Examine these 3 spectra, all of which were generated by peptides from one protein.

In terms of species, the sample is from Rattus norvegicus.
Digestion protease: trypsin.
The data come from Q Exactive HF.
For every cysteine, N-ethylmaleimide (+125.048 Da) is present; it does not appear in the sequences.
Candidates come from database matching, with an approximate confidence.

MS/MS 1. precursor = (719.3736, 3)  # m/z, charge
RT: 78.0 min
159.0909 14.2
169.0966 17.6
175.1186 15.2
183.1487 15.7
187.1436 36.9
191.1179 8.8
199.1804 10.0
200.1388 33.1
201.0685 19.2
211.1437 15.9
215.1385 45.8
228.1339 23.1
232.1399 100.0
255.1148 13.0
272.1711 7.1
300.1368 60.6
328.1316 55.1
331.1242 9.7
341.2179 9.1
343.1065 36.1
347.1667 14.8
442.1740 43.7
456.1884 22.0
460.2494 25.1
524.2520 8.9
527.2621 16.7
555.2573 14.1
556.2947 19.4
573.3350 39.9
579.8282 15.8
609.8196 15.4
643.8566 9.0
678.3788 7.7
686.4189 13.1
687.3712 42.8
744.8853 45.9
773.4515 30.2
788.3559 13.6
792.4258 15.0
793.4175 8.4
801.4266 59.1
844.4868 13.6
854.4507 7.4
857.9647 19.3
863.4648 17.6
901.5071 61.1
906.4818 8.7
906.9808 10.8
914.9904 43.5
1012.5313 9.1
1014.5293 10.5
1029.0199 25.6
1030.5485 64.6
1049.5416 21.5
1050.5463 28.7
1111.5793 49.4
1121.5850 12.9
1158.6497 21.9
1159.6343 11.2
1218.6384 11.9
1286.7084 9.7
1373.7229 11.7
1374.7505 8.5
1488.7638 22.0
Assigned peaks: 175.1186 -> y1+ | 200.1388 -> internal AK | 228.1339 -> internal NL | 232.1399 -> y2+ | 300.1368 -> a2+ | 328.1316 -> b2+ | 331.1242 -> internal DSGA | 341.2179 -> internal NLI | 343.1065 -> internal CN | 347.1667 -> y3+ | 442.1740 -> b3+ | 456.1884 -> internal CNL | 460.2494 -> y4+ | 527.2621 -> a4+ | 555.2573 -> b4+ | 573.3350 -> y5+ | 579.8282 -> y11++ | 643.8566 -> y13++ | 686.4189 -> y6+ | 687.3712 -> y14++ | 744.8853 -> y15++ | 773.4515 -> y7+ | 792.4258 -> y16-H2O++ | 801.4266 -> y16++ | 844.4868 -> y8+ | 857.9647 -> y17++ | 901.5071 -> y9+ | 906.4818 -> y18-NH3++ | 906.9808 -> y18-NH3++ isotope | 914.9904 -> y18++ | 1012.5313 -> y10-H2O+ | 1029.0199 -> y19++ | 1030.5485 -> y10+ | 1158.6497 -> y11+ | 1286.7084 -> y13+ | 1488.7638 -> y15+
Candidate: VCNLIDSGAKEGASILLDGR, firm

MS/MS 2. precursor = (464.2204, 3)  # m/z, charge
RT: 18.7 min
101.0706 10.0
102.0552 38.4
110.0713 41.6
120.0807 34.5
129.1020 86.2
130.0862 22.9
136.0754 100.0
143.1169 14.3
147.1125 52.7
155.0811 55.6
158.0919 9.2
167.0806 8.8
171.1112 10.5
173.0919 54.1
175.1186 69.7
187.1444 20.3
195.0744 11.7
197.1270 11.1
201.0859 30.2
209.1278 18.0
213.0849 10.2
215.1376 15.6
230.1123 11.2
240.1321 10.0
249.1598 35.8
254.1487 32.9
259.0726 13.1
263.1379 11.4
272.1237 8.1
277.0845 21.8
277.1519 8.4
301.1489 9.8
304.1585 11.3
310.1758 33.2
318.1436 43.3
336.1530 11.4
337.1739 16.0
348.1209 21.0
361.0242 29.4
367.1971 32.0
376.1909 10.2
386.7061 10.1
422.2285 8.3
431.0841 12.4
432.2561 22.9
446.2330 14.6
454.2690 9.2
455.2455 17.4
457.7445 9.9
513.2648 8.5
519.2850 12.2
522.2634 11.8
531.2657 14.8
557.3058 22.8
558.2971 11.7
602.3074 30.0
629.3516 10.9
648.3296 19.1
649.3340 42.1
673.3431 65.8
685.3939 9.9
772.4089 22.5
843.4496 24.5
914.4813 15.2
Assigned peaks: 102.0552 -> Imm-E | 158.0919 -> y1-NH3+ | 173.0919 -> a2+ | 175.1186 -> y1+ | 201.0859 -> b2+ | 272.1237 -> internal EAA | 337.1739 -> y5++ | 348.1209 -> b3+ | 386.7061 -> y6++ | 422.2285 -> y7++ | 457.7445 -> y8++ | 513.2648 -> y9-H2O++ | 522.2634 -> y9++ | 531.2657 -> y3+ | 602.3074 -> y4+ | 673.3431 -> y5+ | 772.4089 -> y6+ | 843.4496 -> y7+ | 914.4813 -> y8+
Candidate: AEM[Oxidation]EAAVAACKR, firm

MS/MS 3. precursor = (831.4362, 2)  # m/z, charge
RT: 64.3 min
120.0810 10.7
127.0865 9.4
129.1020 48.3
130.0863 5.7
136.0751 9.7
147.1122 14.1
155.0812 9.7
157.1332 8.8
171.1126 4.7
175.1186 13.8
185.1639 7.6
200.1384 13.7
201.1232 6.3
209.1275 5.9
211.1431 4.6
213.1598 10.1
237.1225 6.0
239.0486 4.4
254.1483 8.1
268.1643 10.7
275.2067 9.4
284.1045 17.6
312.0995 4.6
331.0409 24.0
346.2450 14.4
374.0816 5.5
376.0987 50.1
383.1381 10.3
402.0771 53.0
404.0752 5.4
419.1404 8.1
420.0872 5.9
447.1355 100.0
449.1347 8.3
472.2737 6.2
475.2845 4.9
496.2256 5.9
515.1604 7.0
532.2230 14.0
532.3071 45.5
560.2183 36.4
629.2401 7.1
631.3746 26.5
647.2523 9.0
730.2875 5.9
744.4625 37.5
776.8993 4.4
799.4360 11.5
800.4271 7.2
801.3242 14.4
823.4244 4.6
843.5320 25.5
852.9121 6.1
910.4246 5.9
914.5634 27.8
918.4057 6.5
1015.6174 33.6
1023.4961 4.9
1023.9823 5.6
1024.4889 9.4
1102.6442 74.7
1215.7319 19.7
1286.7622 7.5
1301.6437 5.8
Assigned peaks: 129.1020 -> y1-H2O+ | 130.0863 -> y1-NH3+ | 147.1122 -> y1+ | 171.1126 -> internal AV | 185.1639 -> internal VL-CO | 200.1384 -> internal AK | 201.1232 -> internal LS | 213.1598 -> internal VL | 275.2067 -> y2+ | 312.0995 -> b2-CH4SO+ | 346.2450 -> y3+ | 376.0987 -> b2+ | 383.1381 -> b3-CH4SO+ | 419.1404 -> a3+ | 447.1355 -> b3+ | 475.2845 -> y4+ | 532.2230 -> a4+ | 532.3071 -> y5+ | 560.2183 -> b4+ | 629.2401 -> b5-H2O+ | 631.3746 -> y6+ | 647.2523 -> b5+ | 730.2875 -> b6-H2O+ | 744.4625 -> y7+ | 799.4360 -> p-CH4SO++ | 801.3242 -> b7-H2O+ | 843.5320 -> y8+ | 914.5634 -> y9+ | 918.4057 -> b8+ | 1015.6174 -> y10+ | 1102.6442 -> y11+ | 1215.7319 -> y12+ | 1286.7622 -> y13+
Candidate: CM[Oxidation]ALSTAVLVGEAKK, firm

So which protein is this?
Methylmalonate-semialdehyde/malonate-semialdehyde dehydrogenase [acylating], mitochondrial (Aldh6a1, Q02253).

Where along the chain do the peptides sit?
AEMEAAVAACKR (77-88), CMALSTAVLVGEAKK (317-331), VCNLIDSGAKEGASILLDGR (367-386).

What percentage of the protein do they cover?
Coverage: 47 of 535 residues, 9%.